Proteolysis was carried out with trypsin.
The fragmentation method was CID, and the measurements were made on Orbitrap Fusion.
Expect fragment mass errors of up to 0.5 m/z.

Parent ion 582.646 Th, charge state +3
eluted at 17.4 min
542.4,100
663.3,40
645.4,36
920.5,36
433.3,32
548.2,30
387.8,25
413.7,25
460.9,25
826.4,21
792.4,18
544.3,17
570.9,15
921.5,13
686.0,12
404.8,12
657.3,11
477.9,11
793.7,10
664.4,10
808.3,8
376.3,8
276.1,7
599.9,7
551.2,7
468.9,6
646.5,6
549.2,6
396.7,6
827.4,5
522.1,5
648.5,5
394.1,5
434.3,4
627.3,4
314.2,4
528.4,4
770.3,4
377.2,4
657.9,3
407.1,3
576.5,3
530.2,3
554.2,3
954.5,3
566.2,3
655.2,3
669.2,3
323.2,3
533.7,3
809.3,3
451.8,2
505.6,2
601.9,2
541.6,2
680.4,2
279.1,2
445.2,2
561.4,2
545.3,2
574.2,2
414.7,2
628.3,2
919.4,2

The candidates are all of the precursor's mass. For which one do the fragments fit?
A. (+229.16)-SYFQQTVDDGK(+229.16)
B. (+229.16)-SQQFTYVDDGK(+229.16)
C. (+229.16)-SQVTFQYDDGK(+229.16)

(C)

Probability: 99%
Annotated peaks: y1 = 376.3, b5-18^2+ = 387.8, y5-18^2+ = 404.8, y5^2+ = 413.7, y2 = 433.3, y2 13C = 434.3, b2 = 445.2, b6^2+ = 460.9, y6^2+ = 477.9, b7^2+ = 542.4, b3 = 544.3, b3 13C = 545.3, y3 = 548.2, y3 13C = 549.2, y7^2+ = 551.2, b8^2+ = 599.9, y8^2+ = 601.9, b4 = 645.4, b4 13C = 646.5, b9^2+ = 657.3, y4 = 663.3, y4 13C = 664.4, b10^2+ = 686.0, b5 = 792.4, y5 = 826.4, y5 13C = 827.4, b6 = 920.5, b6 13C = 921.5, y6 = 954.5